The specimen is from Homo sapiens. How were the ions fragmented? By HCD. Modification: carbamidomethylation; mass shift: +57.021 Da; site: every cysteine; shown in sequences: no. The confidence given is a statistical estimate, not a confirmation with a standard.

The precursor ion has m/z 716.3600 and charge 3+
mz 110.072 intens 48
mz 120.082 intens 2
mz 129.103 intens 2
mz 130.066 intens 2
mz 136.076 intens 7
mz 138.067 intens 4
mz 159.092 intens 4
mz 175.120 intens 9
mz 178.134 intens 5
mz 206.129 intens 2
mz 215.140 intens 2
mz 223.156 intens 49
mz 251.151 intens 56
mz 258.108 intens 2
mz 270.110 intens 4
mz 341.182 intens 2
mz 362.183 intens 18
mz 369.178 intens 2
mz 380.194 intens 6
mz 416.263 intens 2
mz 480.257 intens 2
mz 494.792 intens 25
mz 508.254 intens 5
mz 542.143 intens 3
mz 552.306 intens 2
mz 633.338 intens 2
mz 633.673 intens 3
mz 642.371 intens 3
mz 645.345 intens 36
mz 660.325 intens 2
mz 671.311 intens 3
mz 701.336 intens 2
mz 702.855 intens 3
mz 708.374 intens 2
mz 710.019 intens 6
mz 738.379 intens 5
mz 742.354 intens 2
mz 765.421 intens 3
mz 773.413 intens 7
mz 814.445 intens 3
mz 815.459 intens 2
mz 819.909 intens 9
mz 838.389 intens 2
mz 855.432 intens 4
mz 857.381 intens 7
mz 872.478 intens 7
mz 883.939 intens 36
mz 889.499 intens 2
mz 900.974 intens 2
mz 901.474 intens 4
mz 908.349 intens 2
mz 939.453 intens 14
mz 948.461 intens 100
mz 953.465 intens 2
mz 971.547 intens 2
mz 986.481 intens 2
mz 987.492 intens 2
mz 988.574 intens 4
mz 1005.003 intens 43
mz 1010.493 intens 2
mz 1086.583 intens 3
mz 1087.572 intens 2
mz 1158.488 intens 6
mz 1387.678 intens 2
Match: HLEGAYADWDVVM[+15.9949]SRLRI (prob. 90%)
Mods: oxidation on M13
Molecular formula: C95H147N27O28S
Calculated mass: 2146.0630 Da
Species: Homo sapiens
Order not shown by the fragments: H1-L2, G4-A5, W9-D10, V11-I18
Explained peaks: 251.151: b2, 223.156: a2, 110.072: immonium H, 362.183: b3-H2O, 857.381: b8, 136.076: immonium Y, 380.194: b3, 1158.488: b10, 508.254: b5, 159.092: immonium W, 671.311: b6, 480.257: a5, 742.354: b7, 258.108: internal EGA